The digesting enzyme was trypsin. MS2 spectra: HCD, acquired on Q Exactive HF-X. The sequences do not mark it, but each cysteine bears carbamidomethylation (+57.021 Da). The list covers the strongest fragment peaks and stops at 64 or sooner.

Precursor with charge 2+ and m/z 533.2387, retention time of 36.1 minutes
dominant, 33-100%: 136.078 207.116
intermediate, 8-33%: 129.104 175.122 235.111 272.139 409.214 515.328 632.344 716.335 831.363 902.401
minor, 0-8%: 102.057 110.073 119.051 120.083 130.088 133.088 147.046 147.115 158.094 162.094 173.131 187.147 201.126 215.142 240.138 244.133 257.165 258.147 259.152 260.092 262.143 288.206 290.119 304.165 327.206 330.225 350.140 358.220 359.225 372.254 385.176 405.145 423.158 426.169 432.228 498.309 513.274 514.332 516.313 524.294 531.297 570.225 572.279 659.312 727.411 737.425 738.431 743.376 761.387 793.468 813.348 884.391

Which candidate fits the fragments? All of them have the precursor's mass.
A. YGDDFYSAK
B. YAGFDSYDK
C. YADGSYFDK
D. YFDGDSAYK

C, YADGSYFDK. b and y ions with a match: 2 for A, 5 for B, 10 for C and 3 for D.

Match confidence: 99%
Peak assignments: 147.12 is y1, 262.14 is y2, 409.21 is y3, 572.28 is y4, 659.31 is y5, 716.34 is y6, 831.36 is y7, 902.40 is y8, 235.11 is b2, 350.14 is b3, 129.10 is y1-H2O, 130.09 is y1-NH3, 244.13 is y2-H2O, 813.35 is y7-H2O, 884.39 is y8-H2O, 207.12 is a2, 260.09 is DGS internal, 423.16 is DGSY internal, 426.17 is YFD internal, 120.08 is F immonium, 136.08 is Y immonium